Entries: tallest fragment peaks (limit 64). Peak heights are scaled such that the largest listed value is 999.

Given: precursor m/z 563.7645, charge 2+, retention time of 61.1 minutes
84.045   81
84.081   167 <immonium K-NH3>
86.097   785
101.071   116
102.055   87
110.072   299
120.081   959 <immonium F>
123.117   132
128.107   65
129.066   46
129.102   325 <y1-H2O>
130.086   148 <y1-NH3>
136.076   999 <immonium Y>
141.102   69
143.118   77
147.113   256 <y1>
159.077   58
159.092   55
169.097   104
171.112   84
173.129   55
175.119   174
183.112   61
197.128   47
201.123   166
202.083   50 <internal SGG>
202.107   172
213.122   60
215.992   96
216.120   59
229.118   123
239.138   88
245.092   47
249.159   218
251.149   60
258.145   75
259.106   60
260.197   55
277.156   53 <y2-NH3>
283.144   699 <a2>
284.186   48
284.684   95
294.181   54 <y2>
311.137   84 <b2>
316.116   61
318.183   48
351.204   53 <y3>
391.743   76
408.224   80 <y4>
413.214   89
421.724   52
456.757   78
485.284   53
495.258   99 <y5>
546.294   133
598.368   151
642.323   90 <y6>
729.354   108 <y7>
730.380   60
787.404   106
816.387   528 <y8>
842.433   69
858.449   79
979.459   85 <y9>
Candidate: FYSSFSGGFK
Estimated confidence: confident, 99%
Backbone bonds with an ion: 9 of 9
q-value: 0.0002
From protein: von Willebrand factor A domain-containing protein 5A (Vwa5a, Q99KC8)
Location: 621-630
Organism: Mus musculus

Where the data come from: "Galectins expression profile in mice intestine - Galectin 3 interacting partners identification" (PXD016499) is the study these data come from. Organism: Mus musculus. Sample details: strain: C57BL/6; material: jejunum enterocytes. Protein cleavage by trypsin. Fragment ions were generated by HCD.